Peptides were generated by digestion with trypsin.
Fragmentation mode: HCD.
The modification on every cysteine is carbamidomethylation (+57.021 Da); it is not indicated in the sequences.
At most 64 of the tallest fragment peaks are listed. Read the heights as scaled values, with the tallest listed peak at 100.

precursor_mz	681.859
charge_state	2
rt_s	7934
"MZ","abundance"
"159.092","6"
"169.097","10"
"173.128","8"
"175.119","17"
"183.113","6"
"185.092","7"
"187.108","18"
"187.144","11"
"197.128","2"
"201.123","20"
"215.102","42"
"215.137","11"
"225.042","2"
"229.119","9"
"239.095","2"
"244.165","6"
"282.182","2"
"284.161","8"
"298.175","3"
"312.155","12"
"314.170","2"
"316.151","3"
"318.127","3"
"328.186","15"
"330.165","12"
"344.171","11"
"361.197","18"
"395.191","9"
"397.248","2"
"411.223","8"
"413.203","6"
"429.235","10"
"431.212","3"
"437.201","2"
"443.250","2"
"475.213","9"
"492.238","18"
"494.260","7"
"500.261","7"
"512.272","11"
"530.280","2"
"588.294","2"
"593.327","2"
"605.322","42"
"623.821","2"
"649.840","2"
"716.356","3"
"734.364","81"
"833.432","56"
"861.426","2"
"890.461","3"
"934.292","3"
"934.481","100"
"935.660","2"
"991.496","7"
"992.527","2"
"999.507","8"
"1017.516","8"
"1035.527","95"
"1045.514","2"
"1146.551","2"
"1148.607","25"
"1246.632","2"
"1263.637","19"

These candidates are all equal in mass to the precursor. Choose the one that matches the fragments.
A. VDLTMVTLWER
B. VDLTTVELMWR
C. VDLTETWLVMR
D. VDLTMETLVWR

The answer is B.

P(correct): 0.99
Marked peaks:
| m/z | ion |
|---|---|
| 159.09 | imm W |
| 173.13 | int TV-CO |
| 175.12 | y(1) |
| 183.11 | int TV-H2O |
| 187.11 | a(2) |
| 187.14 | int LT-CO |
| 197.13 | int LT-H2O |
| 201.12 | int TV |
| 215.10 | b(2) |
| 215.14 | int LT |
| 229.12 | int DL |
| 312.16 | int DLT-H2O |
| 318.13 | int MW |
| 328.19 | b(3) |
| 330.17 | int DLT |
| 344.17 | y(2)-NH3 |
| 361.20 | y(2) |
| 411.22 | b(4)-H2O |
| 429.24 | b(4) |
| 431.21 | int LMW |
| 443.25 | int TVEL |
| 475.21 | y(3)-NH3 |
| 492.24 | y(3) |
| 512.27 | b(5)-H2O |
| 530.28 | b(5) |
| 588.29 | y(4)-NH3 |
| 605.32 | y(4) |
| 716.36 | y(5)-H2O |
| 734.36 | y(5) |
| 833.43 | y(6) |
| 934.48 | y(7) |
| 1017.52 | y(8)-H2O |
| 1035.53 | y(8) |
| 1148.61 | y(9) |
| 1263.64 | y(10) |